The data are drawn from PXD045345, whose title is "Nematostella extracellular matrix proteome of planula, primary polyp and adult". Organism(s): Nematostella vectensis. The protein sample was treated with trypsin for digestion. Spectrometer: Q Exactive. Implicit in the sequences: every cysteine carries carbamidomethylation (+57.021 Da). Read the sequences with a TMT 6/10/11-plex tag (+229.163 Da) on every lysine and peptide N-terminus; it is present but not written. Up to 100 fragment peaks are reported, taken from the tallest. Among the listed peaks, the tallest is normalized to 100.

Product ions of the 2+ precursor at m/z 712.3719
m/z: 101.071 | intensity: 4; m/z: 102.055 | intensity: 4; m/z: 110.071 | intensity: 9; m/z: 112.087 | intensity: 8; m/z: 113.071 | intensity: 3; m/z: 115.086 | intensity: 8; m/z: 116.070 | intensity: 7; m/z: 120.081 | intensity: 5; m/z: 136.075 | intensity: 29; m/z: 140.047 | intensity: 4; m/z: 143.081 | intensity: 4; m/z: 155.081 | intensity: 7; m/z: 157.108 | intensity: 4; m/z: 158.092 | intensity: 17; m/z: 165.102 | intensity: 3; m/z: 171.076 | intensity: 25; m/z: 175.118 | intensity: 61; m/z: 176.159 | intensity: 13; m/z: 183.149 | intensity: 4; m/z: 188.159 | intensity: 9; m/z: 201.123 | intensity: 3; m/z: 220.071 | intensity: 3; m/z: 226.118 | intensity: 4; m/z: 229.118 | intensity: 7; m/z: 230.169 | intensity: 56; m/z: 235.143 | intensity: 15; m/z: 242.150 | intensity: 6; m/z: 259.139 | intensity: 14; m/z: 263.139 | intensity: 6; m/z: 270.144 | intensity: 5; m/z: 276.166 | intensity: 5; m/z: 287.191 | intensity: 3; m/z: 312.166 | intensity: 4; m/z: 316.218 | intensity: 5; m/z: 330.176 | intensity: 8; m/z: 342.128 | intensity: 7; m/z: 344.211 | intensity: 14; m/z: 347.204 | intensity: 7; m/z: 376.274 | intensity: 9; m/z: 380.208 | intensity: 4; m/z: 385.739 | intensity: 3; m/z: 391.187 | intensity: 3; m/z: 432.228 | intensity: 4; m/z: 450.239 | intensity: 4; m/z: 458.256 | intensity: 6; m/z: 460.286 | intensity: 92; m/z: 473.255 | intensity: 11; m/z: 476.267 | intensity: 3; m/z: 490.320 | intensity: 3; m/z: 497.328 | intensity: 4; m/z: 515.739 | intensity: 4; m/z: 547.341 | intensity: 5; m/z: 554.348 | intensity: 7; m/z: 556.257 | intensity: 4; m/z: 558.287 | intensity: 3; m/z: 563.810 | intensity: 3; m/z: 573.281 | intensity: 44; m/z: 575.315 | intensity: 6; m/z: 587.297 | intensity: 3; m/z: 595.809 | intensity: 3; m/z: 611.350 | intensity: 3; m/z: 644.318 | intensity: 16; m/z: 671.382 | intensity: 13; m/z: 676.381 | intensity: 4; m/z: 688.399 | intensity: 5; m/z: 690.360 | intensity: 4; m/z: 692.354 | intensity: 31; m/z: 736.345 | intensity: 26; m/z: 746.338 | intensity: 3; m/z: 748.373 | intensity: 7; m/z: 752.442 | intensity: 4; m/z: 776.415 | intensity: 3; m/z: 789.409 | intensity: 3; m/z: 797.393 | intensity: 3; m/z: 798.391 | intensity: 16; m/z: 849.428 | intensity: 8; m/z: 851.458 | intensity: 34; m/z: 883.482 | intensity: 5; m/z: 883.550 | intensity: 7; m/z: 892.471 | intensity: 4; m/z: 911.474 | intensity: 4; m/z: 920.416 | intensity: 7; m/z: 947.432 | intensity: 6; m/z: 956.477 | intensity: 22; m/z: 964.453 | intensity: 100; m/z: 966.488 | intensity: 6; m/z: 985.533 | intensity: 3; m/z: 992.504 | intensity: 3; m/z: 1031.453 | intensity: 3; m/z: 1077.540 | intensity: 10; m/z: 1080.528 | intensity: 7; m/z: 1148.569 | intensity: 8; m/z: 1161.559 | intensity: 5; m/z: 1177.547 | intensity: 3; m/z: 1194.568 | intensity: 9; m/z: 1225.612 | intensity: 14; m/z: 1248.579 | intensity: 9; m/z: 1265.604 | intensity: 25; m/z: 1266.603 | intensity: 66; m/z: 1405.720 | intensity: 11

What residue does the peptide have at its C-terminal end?
The residue is arginine (R).

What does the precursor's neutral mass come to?
First m/z − 1.00728, then × 2: 1422.729 Da.

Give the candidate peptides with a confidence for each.
* NNDYLDIATR, probability 0.99

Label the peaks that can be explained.
112.087 imm R-NH3, 136.075 imm Y, 157.108 y1-H2O, 158.092 y1-NH3, 175.118 y1, 201.123 int LD-CO, 229.118 int LD, 230.169 intact tag, 259.139 y2-NH3, 276.166 y2, 316.218 a1, 330.176 y3-NH3, 344.211 b1, 347.204 y3, 458.256 b2, 460.286 y4, 556.257 b3-NH3, 558.287 y5-NH3, 573.281 b3, 575.315 y5, 688.399 y6, 736.345 b4, 849.428 b5, 851.458 y7, 947.432 b6-NH3, 964.453 b6, 966.488 y8, 1077.540 b7, 1080.528 y9, 1148.569 b8